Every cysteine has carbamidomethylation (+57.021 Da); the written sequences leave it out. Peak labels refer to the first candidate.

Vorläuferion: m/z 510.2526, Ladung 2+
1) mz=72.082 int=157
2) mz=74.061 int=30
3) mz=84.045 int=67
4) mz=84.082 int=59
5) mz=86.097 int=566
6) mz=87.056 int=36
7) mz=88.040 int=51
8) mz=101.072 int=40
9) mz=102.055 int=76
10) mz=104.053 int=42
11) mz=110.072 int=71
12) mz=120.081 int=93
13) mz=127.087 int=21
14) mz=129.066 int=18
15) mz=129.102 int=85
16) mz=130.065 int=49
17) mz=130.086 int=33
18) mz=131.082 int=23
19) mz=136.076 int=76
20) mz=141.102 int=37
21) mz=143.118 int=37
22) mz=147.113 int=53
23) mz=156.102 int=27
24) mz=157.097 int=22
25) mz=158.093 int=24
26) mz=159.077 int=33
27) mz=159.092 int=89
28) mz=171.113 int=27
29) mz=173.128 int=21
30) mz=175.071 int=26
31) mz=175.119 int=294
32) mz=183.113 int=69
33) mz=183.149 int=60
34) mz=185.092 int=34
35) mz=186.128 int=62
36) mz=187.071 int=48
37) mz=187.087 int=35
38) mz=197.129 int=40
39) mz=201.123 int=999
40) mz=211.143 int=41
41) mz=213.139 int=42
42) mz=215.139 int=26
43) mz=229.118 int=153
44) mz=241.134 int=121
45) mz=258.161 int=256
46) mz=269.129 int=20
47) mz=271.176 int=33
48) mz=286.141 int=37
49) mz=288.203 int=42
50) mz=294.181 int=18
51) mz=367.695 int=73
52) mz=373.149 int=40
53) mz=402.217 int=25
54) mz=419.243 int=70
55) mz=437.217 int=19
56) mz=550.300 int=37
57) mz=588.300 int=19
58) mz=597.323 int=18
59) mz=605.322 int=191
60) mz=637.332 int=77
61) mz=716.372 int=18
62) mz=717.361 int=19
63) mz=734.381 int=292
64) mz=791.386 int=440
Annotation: 201.12 (a2), 86.10 (imm(L/I)), 791.39 (y6), 175.12 (y1), 605.32 (y4), 229.12 (b2), 159.09 (imm(W)), 102.06 (imm(E)), 419.24 (y3), 84.05 (imm(E-H2O)), 88.04 (a1), 187.07 (internal-GE), 288.20 (y2), 104.05 (imm(M)), 373.15 (internal-GEW), 286.14 (b3), 143.12 (internal-LG-CO), 159.08 (internal-GE-CO), 271.18 (y2-NH3), 171.11 (internal-LG), 402.22 (y3-NH3), 158.09 (y1-NH3), 588.30 (y4-NH3)
Putative peptide: DLGEWMIR (confident, 99%)
Mods: none
Molecular formula: C45H70N12O13S
Monoisotopic mass: 1018.4906 Da
Share of listed intensity explained: 59%
Bond coverage: 6 of 7
From protein: Thioester reductase (TE) domain-containing protein (MXAN_5389, Q1D1D7)
Taxon: Myxococcus xanthus
Precursor neutral mass: 1018.491 Da
Residues the ladder does not order: D1-L2

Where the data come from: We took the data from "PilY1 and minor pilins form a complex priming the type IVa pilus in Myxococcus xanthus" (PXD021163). Organism: Myxococcus xanthus DK 1622. Recorded for this sample: strain: DK1622 derivative. Proteolysis was carried out with trypsin. Measurements were performed with Q Exactive as the instrument.